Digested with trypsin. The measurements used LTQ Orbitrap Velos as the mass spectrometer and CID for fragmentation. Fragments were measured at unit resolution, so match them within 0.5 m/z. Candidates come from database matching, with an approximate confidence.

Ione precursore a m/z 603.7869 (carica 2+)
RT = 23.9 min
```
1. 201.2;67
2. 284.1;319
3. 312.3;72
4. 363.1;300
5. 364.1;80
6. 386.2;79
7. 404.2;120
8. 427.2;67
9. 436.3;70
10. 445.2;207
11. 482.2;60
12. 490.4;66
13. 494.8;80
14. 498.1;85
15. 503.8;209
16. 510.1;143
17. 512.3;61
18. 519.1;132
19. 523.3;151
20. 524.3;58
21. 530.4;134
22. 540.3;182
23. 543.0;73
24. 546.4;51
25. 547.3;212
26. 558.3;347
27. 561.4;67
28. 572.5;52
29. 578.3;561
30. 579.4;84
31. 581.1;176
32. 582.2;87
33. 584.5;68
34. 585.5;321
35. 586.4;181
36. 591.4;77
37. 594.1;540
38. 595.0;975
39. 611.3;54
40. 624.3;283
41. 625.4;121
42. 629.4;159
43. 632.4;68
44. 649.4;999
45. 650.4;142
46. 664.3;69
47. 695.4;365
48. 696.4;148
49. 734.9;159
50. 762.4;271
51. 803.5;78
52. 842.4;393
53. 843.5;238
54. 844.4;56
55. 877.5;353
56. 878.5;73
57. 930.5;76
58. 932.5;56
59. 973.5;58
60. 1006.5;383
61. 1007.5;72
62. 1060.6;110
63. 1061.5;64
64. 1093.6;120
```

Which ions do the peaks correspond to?
- 404.2: y3 +EQK
- 578.3: y4 +C(pam)
- 649.4: y5 +A
- 762.4: y6 +I
- 877.5: y7 +D
- 1006.5: y8 +E
- 503.8: y8²⁺
- 1093.6: y9 +S
- 547.3: y9²⁺
- 201.2: b2 +LS
- 445.2: b4 +ED
- 558.3: b5 +I
- 629.4: b6 +A
- 803.5: b7 +C(pam)
- 932.5: b8 +E
- 1060.6: b9 +Q
- 386.2: y3-H2O
- 632.4: y5-NH3
- 312.3: b3-H2O
- 427.2: b4-H2O
- 540.3: b5-H2O
- 611.3: b6-H2O
- 530.4: a5
- 595.0: prec-H2O²⁺
- 579.4: y4 13C
- 650.4: y5 13C
- 878.5: y7 13C
- 1007.5: y8 13C
- 1061.5: b9 13C

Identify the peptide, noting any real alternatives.
LSEDIAC(pam)EQK
Match confidence: very high, 99%

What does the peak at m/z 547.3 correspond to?
m/z 547.3 is assigned as y9²⁺, that is, the last 9 residues (SEDIACEQK), charge 2+.